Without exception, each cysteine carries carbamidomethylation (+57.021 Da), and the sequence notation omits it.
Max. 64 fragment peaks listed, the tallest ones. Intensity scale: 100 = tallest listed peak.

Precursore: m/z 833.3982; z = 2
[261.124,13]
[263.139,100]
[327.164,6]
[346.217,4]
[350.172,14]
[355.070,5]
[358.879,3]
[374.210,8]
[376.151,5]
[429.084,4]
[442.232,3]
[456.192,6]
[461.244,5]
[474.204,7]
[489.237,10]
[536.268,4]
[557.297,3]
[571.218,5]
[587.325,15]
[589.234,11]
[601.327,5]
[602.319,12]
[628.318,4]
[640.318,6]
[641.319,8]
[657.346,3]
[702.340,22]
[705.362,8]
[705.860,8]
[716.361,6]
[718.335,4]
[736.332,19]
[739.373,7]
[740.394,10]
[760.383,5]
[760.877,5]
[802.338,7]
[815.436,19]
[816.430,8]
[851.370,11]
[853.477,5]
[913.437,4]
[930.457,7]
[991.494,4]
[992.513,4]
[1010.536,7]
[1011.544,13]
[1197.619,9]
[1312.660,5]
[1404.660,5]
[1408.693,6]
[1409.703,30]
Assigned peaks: 261.124 internal-PY | 263.139 y2 | 350.172 y3 | 374.210 internal-PYI | 376.151 internal-DPY | 442.232 internal-INVD | 474.204 internal-PGTMS | 489.237 b4 | 602.319 b5 | 716.361 b6 | 718.335 y7-18 | 736.332 y7 | 815.436 b7 | 851.370 y8 | 913.437 b8-17 | 930.457 b8
Match: LDPYINVDPGTMSPF
Assignment confidence: firm, 99%
Calculated mass: 1664.7756 Da
Mass error: +3.7 ppm
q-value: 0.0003
Protein's organism: Myxococcus xanthus
Peptide ends: one end was not made by the enzyme

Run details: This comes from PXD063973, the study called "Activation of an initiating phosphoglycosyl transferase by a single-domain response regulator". Taxonomy: Myxococcus xanthus DK 1622. The peptides result from digestion with trypsin. Instrument = Orbitrap Exploris 480; fragmentation = HCD.